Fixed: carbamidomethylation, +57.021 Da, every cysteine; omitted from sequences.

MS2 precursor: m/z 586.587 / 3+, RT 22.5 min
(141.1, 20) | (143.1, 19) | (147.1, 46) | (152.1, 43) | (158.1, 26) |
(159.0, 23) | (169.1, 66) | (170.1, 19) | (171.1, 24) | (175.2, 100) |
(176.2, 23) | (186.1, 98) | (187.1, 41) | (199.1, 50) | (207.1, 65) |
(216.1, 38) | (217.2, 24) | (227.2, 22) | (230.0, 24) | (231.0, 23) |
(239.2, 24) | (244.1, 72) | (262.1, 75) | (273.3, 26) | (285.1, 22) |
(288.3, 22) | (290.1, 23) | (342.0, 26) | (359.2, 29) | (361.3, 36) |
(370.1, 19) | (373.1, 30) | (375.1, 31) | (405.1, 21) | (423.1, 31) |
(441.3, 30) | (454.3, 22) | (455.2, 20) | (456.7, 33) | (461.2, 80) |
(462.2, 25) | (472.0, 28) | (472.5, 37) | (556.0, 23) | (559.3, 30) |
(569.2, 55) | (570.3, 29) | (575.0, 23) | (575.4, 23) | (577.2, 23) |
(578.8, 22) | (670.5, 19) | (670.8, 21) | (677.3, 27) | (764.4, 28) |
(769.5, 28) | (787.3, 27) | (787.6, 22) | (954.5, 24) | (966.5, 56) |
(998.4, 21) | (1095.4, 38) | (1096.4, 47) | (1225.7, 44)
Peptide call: GQSFNEESDSTDSAKR (prob. 99%)
Mods: none; Molecular formula: C69H108N22O32; Intensity explained: 27%; Cleavages seen: 8 of 15; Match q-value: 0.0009; Source protein: PDZ domain-containing protein (AB1Y20_012780, A0AB34IKC4)
Peak identities:
152.1  y2 2+
158.1  a2 or y1-NH3
175.2  y1
186.1  b2
285.1  y2-H2O
461.2  y4
462.2  y4 isotope
559.3  y5-NH3
677.3  y6
764.4  y7
787.3  y14 2+
966.5  y9
1095.4  y10

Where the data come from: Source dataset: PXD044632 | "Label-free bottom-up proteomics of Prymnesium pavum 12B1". Sample species: Prymnesium parvum. Recorded for this sample: strain: 12B1; material: lyophilized cell pellet; extract: tryptic peptides (urea/SDS lysate). Protein cleavage by trypsin. How were the spectra acquired? On Orbitrap Fusion, using HCD. The fragment scans are low resolution (about ±0.5 m/z).